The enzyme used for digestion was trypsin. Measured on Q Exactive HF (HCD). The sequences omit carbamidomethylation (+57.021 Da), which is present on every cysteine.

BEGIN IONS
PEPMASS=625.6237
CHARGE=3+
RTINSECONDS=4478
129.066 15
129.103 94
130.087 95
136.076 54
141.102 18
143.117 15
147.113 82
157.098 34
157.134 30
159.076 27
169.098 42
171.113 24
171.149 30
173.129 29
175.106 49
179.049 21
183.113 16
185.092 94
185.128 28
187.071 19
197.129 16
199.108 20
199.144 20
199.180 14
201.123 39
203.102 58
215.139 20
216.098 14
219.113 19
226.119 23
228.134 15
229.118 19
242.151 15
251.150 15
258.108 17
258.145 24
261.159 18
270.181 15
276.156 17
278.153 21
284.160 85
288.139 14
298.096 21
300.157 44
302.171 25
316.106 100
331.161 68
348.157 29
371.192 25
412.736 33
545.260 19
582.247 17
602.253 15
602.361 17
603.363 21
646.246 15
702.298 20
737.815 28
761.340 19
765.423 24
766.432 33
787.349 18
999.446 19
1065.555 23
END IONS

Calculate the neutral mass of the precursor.
1873.849 Da, which is the difference m/z − 1.00728 multiplied by 3.

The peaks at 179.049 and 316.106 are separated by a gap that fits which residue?
Gap 137.057: histidine (H), residue mass 137.059.

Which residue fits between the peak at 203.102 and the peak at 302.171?
Measured gap 99.069 versus residue mass 99.068: a match to valine (V).

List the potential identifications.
{"TTVVAAEGM[+15.9949]HTGQFIHC": 0.99}

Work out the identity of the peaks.
316.11 = y2, 185.09 = b2-18, 284.16 = b3-18, 203.10 = b2, 175.11 = a2, 737.82 = y13(2+), 371.19 = int VAAE, 302.17 = b3, 179.05 = y1, 298.10 = y2-18, 702.30 = y12(2+), 761.34 = y6, 999.45 = y8, 787.35 = y14(2+), 258.11 = int AEG, 270.18 = int VVA, 602.25 = y10(2+), 242.15 = int VAA

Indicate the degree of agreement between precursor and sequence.
Calculated m/z 625.6223 implies an error of +2.2 ppm.

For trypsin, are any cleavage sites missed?
No, none.